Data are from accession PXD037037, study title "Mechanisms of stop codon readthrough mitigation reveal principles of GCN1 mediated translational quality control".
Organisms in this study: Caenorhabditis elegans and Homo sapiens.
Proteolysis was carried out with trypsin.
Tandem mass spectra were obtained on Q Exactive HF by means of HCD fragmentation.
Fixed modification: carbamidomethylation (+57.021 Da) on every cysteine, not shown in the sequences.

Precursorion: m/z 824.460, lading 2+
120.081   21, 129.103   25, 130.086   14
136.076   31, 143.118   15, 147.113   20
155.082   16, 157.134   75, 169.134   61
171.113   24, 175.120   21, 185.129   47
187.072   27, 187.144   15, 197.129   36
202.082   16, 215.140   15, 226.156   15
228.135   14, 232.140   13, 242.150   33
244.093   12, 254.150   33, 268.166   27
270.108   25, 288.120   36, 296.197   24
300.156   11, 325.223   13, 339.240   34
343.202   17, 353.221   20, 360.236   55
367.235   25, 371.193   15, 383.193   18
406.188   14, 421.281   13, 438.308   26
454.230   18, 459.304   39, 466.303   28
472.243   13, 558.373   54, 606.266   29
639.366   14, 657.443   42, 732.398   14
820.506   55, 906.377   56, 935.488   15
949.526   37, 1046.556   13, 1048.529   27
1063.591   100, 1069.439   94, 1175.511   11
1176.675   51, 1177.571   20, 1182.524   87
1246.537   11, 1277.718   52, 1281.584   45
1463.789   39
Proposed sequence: ALGETLNEYVVVGRK 0.99
Mods: none; Chemical formula: C73H122N20O23; Theoretical neutral mass: 1646.8992 Da; Share of listed intensity explained: 52%; Cleavages seen: 11 of 14; Species: Caenorhabditis elegans; Observed mass: 1646.905 Da
Peak identities:
- y1+ +K, 147.113
- y3+ +GR, 360.236
- y4+ +V, 459.304
- y5+ +V, 558.373
- y6+ +V, 657.443
- y7+ +Y, 820.506
- y9+ +NE, 1063.591
- y10+ +L, 1176.675
- y11+ +T, 1277.718
- y11++, 639.366
- y13+ +GE, 1463.789
- y13++, 732.398
- b2+ +AL, 185.129
- b3+ +G, 242.150
- b4+ +E, 371.193
- b5+ +T, 472.243
- y1-H2O+, 129.103
- y1-NH3+, 130.086
- y9-NH3+, 1046.556
- b5-H2O+, 454.230
- a2+, 157.134
- internal-GE, 187.072
- internal-TL-CO, 187.144
- internal-TL-H2O, 197.129
- internal-TL, 215.140
- internal-LN, 228.135
- internal-NE, 244.093
- internal-GET-H2O, 270.108
- internal-GET, 288.120
- internal-LGE, 300.156
- immonium Y, 136.076
Probable second peptide in the scan: LGPVVIYGQDAECAR (2+), giving b2+ 171.113, y1+ 175.120, b3+ 268.166, b4+ 367.235, y3+ 406.188, b5+ 466.303, y5+ 606.266, y8+ 906.377, y9+ 1069.439, y10+ 1182.524, y11+ 1281.584